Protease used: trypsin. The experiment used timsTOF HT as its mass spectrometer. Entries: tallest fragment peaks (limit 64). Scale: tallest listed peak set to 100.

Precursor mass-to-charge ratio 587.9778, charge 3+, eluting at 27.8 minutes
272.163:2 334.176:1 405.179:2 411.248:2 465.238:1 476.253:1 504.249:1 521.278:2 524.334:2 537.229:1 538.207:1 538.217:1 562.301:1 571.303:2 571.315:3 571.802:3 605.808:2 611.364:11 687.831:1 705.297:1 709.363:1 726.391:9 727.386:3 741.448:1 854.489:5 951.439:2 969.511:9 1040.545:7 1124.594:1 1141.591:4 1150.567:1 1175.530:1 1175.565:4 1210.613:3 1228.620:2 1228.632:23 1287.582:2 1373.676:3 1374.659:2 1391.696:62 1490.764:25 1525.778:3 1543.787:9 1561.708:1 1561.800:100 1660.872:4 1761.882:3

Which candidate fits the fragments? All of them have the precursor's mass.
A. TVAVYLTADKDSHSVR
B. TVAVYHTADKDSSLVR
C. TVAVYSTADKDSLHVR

Answer C: TVAVYSTADKDSLHVR.

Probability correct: 99%
Assigned peaks: 272.163 = b3; 334.176 = int AVY; 411.248 = y3; 476.253 = y8-H2O++; 524.334 = y4; 562.301 = y10-H2O++; 571.303 = y10++; 611.364 = y5; 687.831 = y12-NH3++; 709.363 = y6-NH3; 726.391 = y6; 854.489 = y7; 969.511 = y8; 1040.545 = y9; 1141.591 = y10; 1210.613 = y11-H2O; 1228.632 = y11; 1373.676 = y12-H2O; 1374.659 = y12-NH3; 1391.696 = y12; 1490.764 = y13; 1543.787 = y14-H2O; 1561.800 = y14; 1660.872 = y15